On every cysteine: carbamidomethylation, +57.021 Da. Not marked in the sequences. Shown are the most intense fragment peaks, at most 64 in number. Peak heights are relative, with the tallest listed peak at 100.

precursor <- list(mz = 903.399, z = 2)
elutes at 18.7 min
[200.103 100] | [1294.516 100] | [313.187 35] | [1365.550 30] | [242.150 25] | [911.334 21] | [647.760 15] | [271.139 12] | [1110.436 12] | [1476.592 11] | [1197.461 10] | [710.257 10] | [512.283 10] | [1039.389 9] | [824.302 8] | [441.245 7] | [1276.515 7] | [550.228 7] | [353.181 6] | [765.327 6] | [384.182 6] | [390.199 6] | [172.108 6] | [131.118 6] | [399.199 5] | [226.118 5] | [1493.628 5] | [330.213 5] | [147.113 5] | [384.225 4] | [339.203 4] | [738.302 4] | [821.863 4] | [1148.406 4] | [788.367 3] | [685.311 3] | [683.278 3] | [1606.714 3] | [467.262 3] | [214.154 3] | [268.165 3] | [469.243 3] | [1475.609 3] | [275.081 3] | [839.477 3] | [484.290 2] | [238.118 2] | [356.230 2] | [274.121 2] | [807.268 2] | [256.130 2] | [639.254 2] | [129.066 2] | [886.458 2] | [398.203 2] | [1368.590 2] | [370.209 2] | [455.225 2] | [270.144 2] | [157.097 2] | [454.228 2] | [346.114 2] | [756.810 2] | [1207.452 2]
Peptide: AQIQAPSAQSNCCGGEK, high, 99%
PTMs: only the fixed ones
Theoretical neutral mass: 1804.7832 Da
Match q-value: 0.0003
From protein: EMILIN-2 (EMILIN2, A0A8C0RW19)
Residues whose order the peaks leave open: A1-Q2, G14-E16
Peak assignments: 147.113: y1+, 172.108: a2+, 200.103: b2+, 214.154: internal QI-CO, 238.118: internal APS-H2O, 242.150: internal QI, 256.130: internal APS, 275.081: internal NC, 313.187: b3+, 370.209: internal QIQ, 390.199: y4+, 441.245: b4+, 484.290: a5+, 512.283: b5+, 550.228: y5+, 647.760: y12++, 683.278: y13++, 710.257: y6+, 738.302: y14-H2O++, 807.268: y7-NH3+, 824.302: y7+, 911.334: y8+, 1039.389: y9+, 1110.436: y10+, 1197.461: y11+, 1276.515: y12-H2O+, 1294.516: y12+, 1365.550: y13+, 1475.609: y14-H2O+, 1476.592: y14-NH3+

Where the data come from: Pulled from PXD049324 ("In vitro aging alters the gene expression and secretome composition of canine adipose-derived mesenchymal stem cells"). The biological material was derived from Canis lupus familiaris. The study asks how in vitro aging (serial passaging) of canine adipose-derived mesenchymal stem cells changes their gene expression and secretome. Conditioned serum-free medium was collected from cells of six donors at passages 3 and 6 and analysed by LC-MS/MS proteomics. The sample: strain: adipose-derived mesenchymal stem cells; material: secretome (conditioned culture medium); health: healthy donor; medium: serum-free DMEM low glucose, 48 h; extract: TCA/deoxycholate protein precipitation, trypsin digest. Enzyme: trypsin. The data come from Q Exactive Plus.